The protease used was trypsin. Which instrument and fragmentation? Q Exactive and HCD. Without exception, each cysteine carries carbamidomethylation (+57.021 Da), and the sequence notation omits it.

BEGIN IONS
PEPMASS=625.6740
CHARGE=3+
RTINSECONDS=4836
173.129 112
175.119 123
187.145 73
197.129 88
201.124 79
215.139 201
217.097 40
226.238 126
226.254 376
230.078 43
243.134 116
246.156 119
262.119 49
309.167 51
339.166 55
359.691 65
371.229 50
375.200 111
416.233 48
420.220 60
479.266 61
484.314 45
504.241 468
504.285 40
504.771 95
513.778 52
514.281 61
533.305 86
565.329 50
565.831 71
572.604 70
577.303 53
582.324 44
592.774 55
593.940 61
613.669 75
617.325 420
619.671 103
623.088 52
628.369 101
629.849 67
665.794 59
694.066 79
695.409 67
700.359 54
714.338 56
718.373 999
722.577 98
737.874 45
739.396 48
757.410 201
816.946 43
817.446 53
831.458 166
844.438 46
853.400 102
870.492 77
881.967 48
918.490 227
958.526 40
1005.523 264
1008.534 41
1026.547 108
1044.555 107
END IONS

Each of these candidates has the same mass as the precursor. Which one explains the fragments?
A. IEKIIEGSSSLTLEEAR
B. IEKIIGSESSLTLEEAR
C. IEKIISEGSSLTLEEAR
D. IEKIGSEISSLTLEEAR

Result: D, IEKIGSEISSLTLEEAR. Series b and y, matched ions: 20 for A, 20 for B, 20 for C and 22 for D.

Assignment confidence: very strong
What each peak is:
718.373	y6
504.241	y4
617.325	y5
1005.523	y9
918.490	y8
757.410	b7
215.139	a2
831.458	y7
175.119	y1
246.156	y2
243.134	b2
173.129	int. IS-CO
375.200	y3
1026.547	b10-H2O
1044.555	b10
619.671	precursor-H2O 3+
628.369	b6
201.124	int. IS
870.492	b8
629.849	b12 2+
359.691	y6 2+
514.281	b10-H2O 2+ isotope
479.266	b9 2+
700.359	y6-H2O
817.446	y15 2+ isotope
513.778	b10-H2O 2+
309.167	y5 2+
371.229	b3
739.396	b7-H2O
416.233	y7 2+
484.314	b4
816.946	y15 2+